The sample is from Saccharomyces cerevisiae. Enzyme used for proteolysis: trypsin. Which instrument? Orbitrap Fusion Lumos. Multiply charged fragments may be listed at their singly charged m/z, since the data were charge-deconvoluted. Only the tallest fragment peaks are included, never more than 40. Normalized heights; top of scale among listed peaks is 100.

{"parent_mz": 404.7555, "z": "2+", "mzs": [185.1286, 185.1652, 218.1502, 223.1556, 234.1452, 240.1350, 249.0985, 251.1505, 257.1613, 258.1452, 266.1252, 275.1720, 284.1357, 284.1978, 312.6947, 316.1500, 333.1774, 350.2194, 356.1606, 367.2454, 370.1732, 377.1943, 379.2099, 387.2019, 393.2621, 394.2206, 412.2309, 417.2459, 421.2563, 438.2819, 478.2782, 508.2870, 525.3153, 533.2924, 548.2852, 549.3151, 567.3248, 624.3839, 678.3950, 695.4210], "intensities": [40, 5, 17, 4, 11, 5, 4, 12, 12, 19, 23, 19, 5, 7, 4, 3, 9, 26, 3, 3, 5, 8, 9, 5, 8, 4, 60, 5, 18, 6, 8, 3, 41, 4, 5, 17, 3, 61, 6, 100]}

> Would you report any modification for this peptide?
Negative.

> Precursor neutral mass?
807.496 Da. Working: subtract the proton mass 1.00728 from the m/z, then multiply by 2.

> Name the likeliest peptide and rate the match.
IAVLHQK
Reliability: firm, 98%

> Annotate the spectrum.
| m/z | ion |
|---|---|
| 275.1720 | y2+ |
| 412.2309 | y3+ |
| 525.3153 | y4+ |
| 624.3839 | y5+ |
| 312.6947 | y5++ |
| 695.4210 | y6+ |
| 185.1286 | b2+ |
| 284.1978 | b3+ |
| 257.1613 | y2-H2O+ |
| 258.1452 | y2-NH3+ |
| 394.2206 | y3-H2O+ |
| 508.2870 | y4-NH3+ |
| 678.3950 | y6-NH3+ |
| 223.1556 | int LH-CO |
| 251.1505 | int LH |
| 266.1252 | int HQ |
| 350.2194 | int VLH |
| 379.2099 | int LHQ |
| 421.2563 | int AVLH |
| 478.2782 | int VLHQ |

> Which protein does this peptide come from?
Nucleoporin NUP49/NSP49 (NUP49, Q02199), residues 457 to 463.

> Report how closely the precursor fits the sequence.
A theoretical m/z of 404.7556 puts the error at -0.3 ppm.

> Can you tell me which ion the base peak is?
The ion observed at m/z 695.4210 is y6+. It represents the last 6 residues (AVLHQK), charge 1+.